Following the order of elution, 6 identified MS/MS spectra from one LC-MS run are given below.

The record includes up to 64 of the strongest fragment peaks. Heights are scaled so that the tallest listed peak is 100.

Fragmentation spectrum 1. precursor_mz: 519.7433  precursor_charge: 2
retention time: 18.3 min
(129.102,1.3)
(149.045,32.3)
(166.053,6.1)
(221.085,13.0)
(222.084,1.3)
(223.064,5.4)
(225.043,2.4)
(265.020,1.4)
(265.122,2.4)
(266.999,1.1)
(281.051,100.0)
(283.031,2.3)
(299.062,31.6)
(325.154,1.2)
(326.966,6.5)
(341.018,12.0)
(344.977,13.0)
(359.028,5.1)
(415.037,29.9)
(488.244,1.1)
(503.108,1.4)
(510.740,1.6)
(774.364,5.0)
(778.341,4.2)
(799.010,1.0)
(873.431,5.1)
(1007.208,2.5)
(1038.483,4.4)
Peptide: KENTDSVVM(ox)
Posterior probability: 0.90
Calculated monoisotopic mass: 1037.4699 Da
Source protein: CCAAT/enhancer-binding protein zeta (CEBPZ, Q03701)
Residues: 770-778
Taxon: Homo sapiens
Neutral mass: 1037.472 Da
Marked peaks: 166.053 = y1, 265.122 = y2, 510.740 = p-H2O 2+, 774.364 = b7, 873.431 = b8, 1038.483 = p

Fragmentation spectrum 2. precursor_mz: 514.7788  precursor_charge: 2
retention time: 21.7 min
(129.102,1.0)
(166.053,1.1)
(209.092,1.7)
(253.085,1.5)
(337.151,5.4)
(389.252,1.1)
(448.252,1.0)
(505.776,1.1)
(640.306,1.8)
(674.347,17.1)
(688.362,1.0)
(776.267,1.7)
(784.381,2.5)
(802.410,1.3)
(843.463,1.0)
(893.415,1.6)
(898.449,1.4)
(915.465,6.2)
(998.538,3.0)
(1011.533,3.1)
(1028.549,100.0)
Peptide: SPRSPDRTL
Posterior probability: 0.90
Calculated monoisotopic mass: 1027.5411 Da
Source protein: Mucin-12 (MUC12, Q9UKN1)
Residues: 286-294
Taxon: Homo sapiens
Neutral mass: 1027.543 Da
Marked peaks: 389.252 = y3, 505.776 = p-H2O 2+, 640.306 = b6, 688.362 = y6, 1028.549 = p

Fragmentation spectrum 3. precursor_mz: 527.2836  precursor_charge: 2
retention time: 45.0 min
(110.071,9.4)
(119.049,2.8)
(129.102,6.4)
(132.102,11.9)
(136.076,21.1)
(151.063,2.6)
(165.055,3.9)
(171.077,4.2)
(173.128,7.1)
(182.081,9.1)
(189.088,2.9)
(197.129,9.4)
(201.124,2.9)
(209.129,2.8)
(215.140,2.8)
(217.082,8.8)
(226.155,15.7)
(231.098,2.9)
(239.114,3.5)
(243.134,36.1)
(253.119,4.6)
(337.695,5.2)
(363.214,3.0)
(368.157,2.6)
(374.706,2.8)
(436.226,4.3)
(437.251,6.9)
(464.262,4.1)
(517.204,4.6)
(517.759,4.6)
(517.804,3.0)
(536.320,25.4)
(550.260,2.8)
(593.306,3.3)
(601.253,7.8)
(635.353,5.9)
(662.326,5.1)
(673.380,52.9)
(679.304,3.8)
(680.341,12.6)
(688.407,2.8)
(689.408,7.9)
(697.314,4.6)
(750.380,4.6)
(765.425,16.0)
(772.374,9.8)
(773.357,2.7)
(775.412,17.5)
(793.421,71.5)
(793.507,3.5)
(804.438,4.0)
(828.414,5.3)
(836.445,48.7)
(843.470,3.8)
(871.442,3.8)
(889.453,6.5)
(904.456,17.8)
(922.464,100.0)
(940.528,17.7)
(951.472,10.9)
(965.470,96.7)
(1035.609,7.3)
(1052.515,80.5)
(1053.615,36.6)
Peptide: KPHTESLEL
Posterior probability: 0.99
Calculated monoisotopic mass: 1052.5502 Da
Source protein: Extended synaptotagmin-1 (ESYT1, Q9BSJ8)
Residues: 855-863
Taxon: Homo sapiens
Neutral mass: 1052.553 Da
Marked peaks: 110.071 = Imm-H, 132.102 = y1, 209.129 = b2-NH3, 226.155 = b2, 243.134 = y2-H2O, 363.214 = b3, 368.157 = int. HTE, 464.262 = b4, 593.306 = b5, 662.326 = b6-H2O, 680.341 = b6, 765.425 = a7, 775.412 = b7-H2O, 793.421 = b7, 828.414 = y7, 904.456 = b8-H2O, 922.464 = b8

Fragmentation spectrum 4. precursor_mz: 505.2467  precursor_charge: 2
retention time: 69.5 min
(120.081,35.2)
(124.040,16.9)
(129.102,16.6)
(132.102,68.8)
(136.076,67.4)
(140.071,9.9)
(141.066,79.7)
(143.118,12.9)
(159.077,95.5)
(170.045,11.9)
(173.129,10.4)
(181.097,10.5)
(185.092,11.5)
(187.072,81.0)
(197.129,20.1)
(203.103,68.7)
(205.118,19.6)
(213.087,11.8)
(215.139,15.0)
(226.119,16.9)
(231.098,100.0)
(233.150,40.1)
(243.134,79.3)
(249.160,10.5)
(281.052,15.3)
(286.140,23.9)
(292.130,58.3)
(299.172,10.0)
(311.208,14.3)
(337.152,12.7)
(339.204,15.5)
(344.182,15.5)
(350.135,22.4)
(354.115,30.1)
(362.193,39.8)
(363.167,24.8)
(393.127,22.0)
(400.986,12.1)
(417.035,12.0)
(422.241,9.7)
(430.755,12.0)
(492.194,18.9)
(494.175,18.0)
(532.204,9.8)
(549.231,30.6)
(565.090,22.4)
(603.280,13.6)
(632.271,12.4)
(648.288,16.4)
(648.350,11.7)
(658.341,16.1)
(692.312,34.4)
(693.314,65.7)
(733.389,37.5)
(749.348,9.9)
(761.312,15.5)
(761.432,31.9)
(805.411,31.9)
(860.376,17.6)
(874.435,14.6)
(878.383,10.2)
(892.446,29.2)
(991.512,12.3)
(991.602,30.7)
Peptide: GEYQAVTEL
Posterior probability: 0.99
Calculated monoisotopic mass: 1008.4764 Da
Source protein: HLA class II histocompatibility antigen, DR beta 4 chain (HLA-DRB4, P13762)
Residues: 74-82
Taxon: Homo sapiens
Neutral mass: 1008.479 Da
Marked peaks: 132.102 = y1, 136.076 = Imm-Y, 159.077 = a2, 187.072 = b2, 243.134 = y2-H2O, 299.172 = int. QAV, 344.182 = y3-H2O, 350.135 = b3, 362.193 = y3, 363.167 = int. YQA, 532.204 = b5-NH3, 549.231 = b5, 749.348 = b7, 805.411 = y7-H2O, 860.376 = b8-H2O, 878.383 = b8

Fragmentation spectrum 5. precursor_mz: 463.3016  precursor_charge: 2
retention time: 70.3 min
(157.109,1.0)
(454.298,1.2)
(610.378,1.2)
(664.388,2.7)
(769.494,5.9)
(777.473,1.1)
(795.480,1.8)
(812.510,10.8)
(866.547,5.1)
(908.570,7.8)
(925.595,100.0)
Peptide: RPSLRALL
Posterior probability: 0.90
Calculated monoisotopic mass: 924.5869 Da
Source protein: Insulin-like growth factor-binding protein 7 (IGFBP7, Q16270)
Residues: 3-10
Taxon: Homo sapiens
Neutral mass: 924.589 Da
Marked peaks: 454.298 = p-H2O 2+, 610.378 = b5, 664.388 = b6-NH3, 769.494 = y7, 777.473 = b7-NH3, 925.595 = p

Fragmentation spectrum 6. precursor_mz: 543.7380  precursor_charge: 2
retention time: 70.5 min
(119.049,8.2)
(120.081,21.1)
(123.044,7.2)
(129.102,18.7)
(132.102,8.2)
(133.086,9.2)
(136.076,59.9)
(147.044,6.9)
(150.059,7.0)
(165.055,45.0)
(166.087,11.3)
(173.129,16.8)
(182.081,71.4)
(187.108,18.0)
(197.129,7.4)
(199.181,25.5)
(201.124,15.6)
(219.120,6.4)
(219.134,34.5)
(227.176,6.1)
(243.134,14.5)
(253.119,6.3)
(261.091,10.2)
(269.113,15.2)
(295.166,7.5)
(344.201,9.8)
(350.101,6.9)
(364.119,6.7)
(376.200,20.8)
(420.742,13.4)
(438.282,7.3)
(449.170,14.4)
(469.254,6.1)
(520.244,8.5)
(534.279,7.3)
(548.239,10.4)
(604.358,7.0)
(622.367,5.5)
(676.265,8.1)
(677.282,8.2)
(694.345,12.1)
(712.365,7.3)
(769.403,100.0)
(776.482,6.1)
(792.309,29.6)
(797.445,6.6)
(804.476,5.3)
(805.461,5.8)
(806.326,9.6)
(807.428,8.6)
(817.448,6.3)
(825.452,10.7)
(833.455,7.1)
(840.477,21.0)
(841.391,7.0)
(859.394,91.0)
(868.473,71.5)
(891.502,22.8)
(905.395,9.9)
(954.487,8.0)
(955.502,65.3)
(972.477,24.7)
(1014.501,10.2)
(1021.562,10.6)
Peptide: VSDM(ox)VEDLY
Posterior probability: 0.99
Calculated monoisotopic mass: 1085.4587 Da
Source protein: TPR and ankyrin repeat-containing protein 1 (TRANK1, O15050)
Residues: 2844-2852
Taxon: Homo sapiens
Neutral mass: 1085.461 Da
Marked peaks: 136.076 = Imm-Y, 182.081 = y1, 187.108 = b2, 295.166 = y2, 449.170 = b4, 520.244 = a5, 548.239 = b5, 677.282 = b6, 792.309 = b7, 841.391 = b8-CH4SO, 905.395 = b8

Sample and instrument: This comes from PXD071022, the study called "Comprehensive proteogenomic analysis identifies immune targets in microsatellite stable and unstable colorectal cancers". Species of origin: Homo sapiens. Frozen tumour tissue was homogenised and lysed in CHAPS. MHC I complexes were immunoprecipitated with W6/32, eluted with acid and peptides desalted on C18 stage tips. Runs used a nanoLC Aurora 25 cm C18 column with a 106 min gradient on an Orbitrap Ascend in DDA mode. Sample conditions: material: primary tumor tissue (colon); clinical group: colorectal adenocarcinoma; extract: HLA class I peptides (W6/32 immunoprecipitation). Enzyme field: none; sample not digested. The instrument in this experiment was Orbitrap Ascend.